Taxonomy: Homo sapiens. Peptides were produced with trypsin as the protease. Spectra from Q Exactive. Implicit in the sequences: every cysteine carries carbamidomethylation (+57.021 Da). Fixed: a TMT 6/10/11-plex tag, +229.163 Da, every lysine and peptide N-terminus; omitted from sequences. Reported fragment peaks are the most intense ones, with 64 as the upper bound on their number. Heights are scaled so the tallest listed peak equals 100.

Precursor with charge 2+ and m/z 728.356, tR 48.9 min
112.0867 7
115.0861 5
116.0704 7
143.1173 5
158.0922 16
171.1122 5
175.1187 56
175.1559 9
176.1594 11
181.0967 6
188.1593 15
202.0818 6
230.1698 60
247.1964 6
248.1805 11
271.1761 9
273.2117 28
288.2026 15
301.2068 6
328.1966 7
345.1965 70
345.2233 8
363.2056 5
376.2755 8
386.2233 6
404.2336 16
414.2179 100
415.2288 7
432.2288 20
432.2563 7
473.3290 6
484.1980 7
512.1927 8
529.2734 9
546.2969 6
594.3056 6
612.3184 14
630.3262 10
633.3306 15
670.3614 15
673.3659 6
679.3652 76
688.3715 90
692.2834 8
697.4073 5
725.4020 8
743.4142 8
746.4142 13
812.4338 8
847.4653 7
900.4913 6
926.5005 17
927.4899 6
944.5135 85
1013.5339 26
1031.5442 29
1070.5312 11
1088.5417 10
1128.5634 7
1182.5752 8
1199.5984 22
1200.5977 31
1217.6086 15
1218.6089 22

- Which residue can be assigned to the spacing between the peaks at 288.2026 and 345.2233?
  The separation is 57.0207, consistent with glycine (G) at residue mass 57.0215.

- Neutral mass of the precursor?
  1454.697 Da, i.e. (m/z − 1.00728) × 2.

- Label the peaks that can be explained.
    175.12 y1
  288.20 y2
  345.22 y3
  432.26 y4
  546.30 y5
  633.33 y6
  746.41 y7
  847.47 y8
  944.51 y9
  345.20 b1
  512.19 b2
  158.09 y1-NH3
  271.18 y2-NH3
  328.20 y3-NH3
  415.23 y4-NH3
  529.27 y5-NH3
  926.50 y9-H2O
  927.49 y9-NH3
  1013.53 y10-H3PO4
  414.22 b2-H3PO4
  612.32 b4-H3PO4
  692.28 b4-H2O
  725.40 b5-H3PO4
  812.43 b6-H3PO4
  1070.53 b9-H3PO4
  484.20 a2
  679.37 p-H3PO4 2+
  143.12 int GI-CO
  171.11 int GI
  202.08 int SN
  112.09 Imm-R-NH3
  230.17 intact tag

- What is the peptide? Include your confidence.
  DS(ph)PTLSNSGIR, almost certain, 99%

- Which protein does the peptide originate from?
  Endoplasmic reticulum transmembrane helix translocase (ATP13A1, Q9HD20), residues 898 to 908.

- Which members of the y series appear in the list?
  y1, y2, y3, y4, y5, y6, y7, y8 and y9.